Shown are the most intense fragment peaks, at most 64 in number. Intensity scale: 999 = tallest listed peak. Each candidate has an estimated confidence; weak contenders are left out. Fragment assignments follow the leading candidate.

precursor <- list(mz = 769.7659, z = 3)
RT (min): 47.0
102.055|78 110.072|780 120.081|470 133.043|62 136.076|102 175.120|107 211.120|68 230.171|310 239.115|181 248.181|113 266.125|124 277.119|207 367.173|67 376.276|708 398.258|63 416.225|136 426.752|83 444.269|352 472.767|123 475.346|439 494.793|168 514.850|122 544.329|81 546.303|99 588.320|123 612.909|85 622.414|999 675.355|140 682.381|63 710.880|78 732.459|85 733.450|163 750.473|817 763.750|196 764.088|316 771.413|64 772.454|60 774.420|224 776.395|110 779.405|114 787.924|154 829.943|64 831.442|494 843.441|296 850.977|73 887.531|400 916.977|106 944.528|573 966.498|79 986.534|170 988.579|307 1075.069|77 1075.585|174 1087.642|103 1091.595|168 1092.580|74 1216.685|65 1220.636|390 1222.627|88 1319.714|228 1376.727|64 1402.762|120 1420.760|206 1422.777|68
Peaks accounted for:
m/z 102.055: E immonium
m/z 110.072: H immonium
m/z 120.081: F immonium
m/z 211.120: internal-TH-CO
m/z 230.171: cleaved tag
m/z 239.115: internal-TH
m/z 266.125: internal-HQ
m/z 277.119: internal-FE
m/z 367.173: internal-THQ
m/z 376.276: y1
m/z 444.269: y5^2+
m/z 475.346: y2
m/z 494.793: y6^2+
m/z 544.329: y7^2+
m/z 588.320: b3
m/z 622.414: y3
m/z 675.355: b4
m/z 682.381: y9^2+
m/z 732.459: y4-H2O
m/z 733.450: y4-NH3
m/z 750.473: y4
m/z 764.088: prec-NH3^3+
m/z 774.420: b5
m/z 779.405: b12^2+
m/z 831.442: b6
m/z 843.441: b13^2+
m/z 887.531: y5
m/z 916.977: b14^2+
m/z 944.528: b7
m/z 988.579: y6
m/z 1087.642: y7
m/z 1091.595: b8
m/z 1216.685: y8
m/z 1220.636: b9
m/z 1319.714: b10
m/z 1420.760: b11
Possible peptides:
1. [TMT6plex]-TQESVGIFEVTHQFVK[TMT6plex] - 99%
Elemental formula: C100[13C]8H169N23[15N]2O30
Share of listed intensity explained: 79%
Bonds covered: 13 of 15
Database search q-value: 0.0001
Organism: Rattus norvegicus
Measured neutral mass: 2306.276 Da
Order not fixed by the main ion series: T1-E3

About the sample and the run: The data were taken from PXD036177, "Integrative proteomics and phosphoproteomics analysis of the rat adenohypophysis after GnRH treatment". Organism: Rattus norvegicus. Experimental condition: material: adenohypophysis; multiplexed conditions: negative control and GnRH (gonadorelin) treated. Protein digestion was performed with trypsin. Precursors were fragmented using HCD; instrument: Q Exactive HF.